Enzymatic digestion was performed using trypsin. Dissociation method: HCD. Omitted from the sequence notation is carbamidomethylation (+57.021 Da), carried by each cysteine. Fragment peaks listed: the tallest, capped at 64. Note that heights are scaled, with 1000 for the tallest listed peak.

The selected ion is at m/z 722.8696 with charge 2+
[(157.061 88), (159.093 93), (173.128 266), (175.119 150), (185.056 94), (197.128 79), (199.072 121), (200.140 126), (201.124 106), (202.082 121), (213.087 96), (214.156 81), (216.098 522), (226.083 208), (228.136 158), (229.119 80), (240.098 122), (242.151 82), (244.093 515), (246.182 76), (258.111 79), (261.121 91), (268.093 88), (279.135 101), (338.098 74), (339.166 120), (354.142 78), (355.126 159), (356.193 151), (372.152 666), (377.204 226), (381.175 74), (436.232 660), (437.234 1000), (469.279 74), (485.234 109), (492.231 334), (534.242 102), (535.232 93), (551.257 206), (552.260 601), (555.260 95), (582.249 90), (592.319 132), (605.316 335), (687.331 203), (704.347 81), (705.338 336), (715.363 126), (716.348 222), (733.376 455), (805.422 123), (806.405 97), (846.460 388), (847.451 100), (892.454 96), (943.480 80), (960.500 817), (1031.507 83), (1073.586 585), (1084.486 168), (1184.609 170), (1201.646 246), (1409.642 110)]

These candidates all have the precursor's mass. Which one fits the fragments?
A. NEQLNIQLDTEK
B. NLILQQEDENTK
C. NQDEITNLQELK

Final answer: A, NEQLNIQLDTEK. Count the b and y ions that match: 11 for A, 1 for B and 0 for C.

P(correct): 99%
Marked peaks:
  200.140 internal LN-28
  201.124 internal LD-28
  214.156 internal QL-28
  216.098 a2
  226.083 b2-18
  228.136 internal LN
  229.119 internal LD
  240.098 internal EQ-18
  242.151 internal QL
  244.093 b2
  258.111 internal EQ
  354.142 b3-18
  355.126 b3-17
  356.193 internal QLN
  372.152 b3
  377.204 y3
  469.279 internal QLNI
  485.234 b4
  492.231 y4
  582.249 b5-17
  592.319 y10-18^2+
  605.316 y5
  715.363 y6-18
  716.348 y6-17
  733.376 y6
  846.460 y7
  943.480 y8-17
  960.500 y8
  1073.586 y9
  1184.609 y10-17
  1201.646 y10